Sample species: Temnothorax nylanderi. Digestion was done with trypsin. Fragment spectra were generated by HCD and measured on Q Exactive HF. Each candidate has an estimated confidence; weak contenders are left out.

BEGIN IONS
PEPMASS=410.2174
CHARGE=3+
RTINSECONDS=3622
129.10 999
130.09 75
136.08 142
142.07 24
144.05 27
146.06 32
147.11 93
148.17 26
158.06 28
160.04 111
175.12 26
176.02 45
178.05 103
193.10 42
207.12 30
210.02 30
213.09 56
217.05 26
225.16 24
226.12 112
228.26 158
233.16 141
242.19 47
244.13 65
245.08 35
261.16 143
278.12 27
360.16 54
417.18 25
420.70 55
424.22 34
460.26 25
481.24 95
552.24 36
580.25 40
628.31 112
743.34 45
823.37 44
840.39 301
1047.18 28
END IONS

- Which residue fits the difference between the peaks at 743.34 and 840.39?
  Peak-to-peak difference 97.05; matches proline (P), residue mass 97.05.

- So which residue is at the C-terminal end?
  K (lysine).

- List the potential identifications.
  FLKPDFGYNK
P(correct): 0.99

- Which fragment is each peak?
  y1-H2O = 129.10; y1-NH3 = 130.09; Y immonium = 136.08; y1 = 147.11; a2 = 233.16; y2-NH3 = 244.13; b2 = 261.16; int(PDF) = 360.16; int(PDFG) = 417.18; y7++ = 420.70; y3 = 424.22; y4 = 481.24; y5 = 628.31; y6 = 743.34; y7-NH3 = 823.37; y7 = 840.39

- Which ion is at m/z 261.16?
  The ion b2 accounts for m/z 261.16: the first 2 residues (FL), charge 1+.

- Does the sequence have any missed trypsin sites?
  Count: 0.

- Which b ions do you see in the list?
  b2.